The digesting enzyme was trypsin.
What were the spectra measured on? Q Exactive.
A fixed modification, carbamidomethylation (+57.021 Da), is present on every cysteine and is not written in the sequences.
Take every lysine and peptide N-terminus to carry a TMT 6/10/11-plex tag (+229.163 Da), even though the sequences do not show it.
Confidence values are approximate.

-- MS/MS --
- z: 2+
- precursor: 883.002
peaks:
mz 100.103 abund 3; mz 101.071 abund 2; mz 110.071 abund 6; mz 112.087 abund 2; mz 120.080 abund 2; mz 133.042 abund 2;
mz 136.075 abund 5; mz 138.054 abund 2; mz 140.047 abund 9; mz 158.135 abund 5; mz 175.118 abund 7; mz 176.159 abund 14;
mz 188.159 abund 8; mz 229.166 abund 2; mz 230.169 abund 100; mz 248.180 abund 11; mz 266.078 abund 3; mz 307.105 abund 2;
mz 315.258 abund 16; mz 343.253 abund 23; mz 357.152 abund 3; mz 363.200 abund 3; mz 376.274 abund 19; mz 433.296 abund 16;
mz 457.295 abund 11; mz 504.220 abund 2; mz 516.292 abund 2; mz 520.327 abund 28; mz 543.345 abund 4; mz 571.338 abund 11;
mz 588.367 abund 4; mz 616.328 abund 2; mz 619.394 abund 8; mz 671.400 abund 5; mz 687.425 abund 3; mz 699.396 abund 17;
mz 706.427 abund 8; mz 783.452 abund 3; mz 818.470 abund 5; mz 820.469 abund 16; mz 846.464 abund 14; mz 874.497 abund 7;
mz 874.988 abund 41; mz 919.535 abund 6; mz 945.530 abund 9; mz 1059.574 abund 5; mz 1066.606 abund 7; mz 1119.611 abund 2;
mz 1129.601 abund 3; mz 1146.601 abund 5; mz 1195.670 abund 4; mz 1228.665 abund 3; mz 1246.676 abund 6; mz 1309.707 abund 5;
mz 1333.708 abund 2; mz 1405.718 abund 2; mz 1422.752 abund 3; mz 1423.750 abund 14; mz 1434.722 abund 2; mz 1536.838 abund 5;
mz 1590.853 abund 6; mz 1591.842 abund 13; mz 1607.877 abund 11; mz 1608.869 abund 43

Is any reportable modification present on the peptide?
The answer is no.

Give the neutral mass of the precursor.
Taking the proton mass 1.00728 off the m/z and then multiplying by 2 gives 1763.989 Da.

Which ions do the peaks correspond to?
376.274 -> y1, 433.296 -> y2, 520.327 -> y3, 619.394 -> y4, 706.427 -> y5, 820.469 -> y6, 919.535 -> y7, 1066.606 -> y8, 1422.752 -> y11, 343.253 -> b1, 457.295 -> b2, 571.338 -> b3, 699.396 -> b4, 846.464 -> b5, 945.530 -> b6, 1059.574 -> b7, 1146.601 -> b8, 1405.718 -> y11-NH3, 315.258 -> a1, 543.345 -> a3, 671.400 -> a4, 818.470 -> a5, 357.152 -> internal NNQ, 504.220 -> internal NNQF, 101.071 -> imm. Q, 120.080 -> imm. F, 230.169 -> cleaved tag

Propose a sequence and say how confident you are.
{"INNQFVNSVSGK": 0.99}

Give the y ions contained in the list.
y1, y2, y3, y4, y5, y6, y7, y8 and y11.

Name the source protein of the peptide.
Aldehyde dehydrogenase domain-containing protein (NEMVEDRAFT_v1g179476, A7RLS5), residues 47 to 58.

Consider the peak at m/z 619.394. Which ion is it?
Ion y4 is the peak at m/z 619.394: the last 4 residues (VSGK), charge 1+.

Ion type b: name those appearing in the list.
b1, b2, b3, b4, b5, b6, b7 and b8.